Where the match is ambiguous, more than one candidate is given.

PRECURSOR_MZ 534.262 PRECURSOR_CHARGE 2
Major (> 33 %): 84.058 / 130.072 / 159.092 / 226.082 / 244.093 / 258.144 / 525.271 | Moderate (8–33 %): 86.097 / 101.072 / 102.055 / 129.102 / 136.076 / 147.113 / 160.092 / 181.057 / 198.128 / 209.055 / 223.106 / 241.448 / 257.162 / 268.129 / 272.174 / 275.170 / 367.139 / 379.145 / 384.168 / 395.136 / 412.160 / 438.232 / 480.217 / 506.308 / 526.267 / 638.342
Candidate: ENWISYQK, 99%
Molecular formula: C49H70N12O15
Cleavages seen: 6 of 7
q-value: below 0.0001
Observed mass: 1066.509 Da
Explained peaks: 86.10 immonium L/I, 101.07 immonium Q, 102.06 a1, 129.10 y1-H2O, 136.08 immonium Y, 147.11 y1, 159.09 immonium W, 226.08 b2-H2O, 244.09 b2, 257.16 y2-H2O, 258.14 y2-NH3, 275.17 y2, 412.16 b3-H2O, 438.23 y3, 525.27 y4, 638.34 y5

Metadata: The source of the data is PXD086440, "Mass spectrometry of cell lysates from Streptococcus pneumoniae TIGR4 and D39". The study's record names Streptococcus pneumoniae TIGR4 and Streptococcus pneumoniae D39. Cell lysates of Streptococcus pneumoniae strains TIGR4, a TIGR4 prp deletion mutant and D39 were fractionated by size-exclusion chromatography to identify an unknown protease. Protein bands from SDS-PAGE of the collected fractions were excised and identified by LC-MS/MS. Peptides were produced with trypsin as the protease. The instrument used was Q Exactive HF.